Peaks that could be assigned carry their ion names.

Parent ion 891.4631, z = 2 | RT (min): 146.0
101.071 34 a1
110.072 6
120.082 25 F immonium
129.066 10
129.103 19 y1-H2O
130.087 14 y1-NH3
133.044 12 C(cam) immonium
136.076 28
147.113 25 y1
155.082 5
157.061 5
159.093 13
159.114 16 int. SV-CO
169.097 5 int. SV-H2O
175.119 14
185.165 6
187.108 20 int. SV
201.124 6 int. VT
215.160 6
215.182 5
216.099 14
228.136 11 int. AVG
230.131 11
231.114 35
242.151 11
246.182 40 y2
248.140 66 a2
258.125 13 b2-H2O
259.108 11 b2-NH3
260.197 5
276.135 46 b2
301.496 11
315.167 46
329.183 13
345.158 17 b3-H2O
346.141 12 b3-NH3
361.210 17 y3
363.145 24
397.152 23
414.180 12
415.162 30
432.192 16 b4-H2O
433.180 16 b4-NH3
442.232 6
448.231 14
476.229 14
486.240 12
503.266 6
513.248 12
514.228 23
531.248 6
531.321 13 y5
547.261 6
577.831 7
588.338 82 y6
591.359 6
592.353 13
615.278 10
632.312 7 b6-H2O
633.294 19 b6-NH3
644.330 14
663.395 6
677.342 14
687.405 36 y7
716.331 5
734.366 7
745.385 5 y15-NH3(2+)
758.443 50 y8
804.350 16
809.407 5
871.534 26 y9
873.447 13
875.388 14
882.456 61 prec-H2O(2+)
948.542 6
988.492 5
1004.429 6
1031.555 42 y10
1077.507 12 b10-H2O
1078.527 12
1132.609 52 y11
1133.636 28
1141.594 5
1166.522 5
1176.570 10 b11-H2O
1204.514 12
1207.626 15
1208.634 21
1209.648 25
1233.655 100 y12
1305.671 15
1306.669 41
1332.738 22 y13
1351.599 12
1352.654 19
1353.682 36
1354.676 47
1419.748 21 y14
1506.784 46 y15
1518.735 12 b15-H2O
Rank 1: QFSSVTTC[+57.0215]LAVGGLDVK (confidence 99%)
Mods: carbamidomethylation on C8
Precursor mass error: +4.9 ppm
Explained intensity: 55%
Cleavages seen: 14 of 16
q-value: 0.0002
Observed mass: 1780.912 Da
Order not fixed by the main ion series: Q1-F2, G13-L14

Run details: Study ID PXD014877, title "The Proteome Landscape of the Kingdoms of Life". The sample: organism: Gallus gallus; fraction: high-pH fraction 7. Enzyme used for proteolysis: trypsin. The mass spectrometer used was Q Exactive, with HCD as the fragmentation method.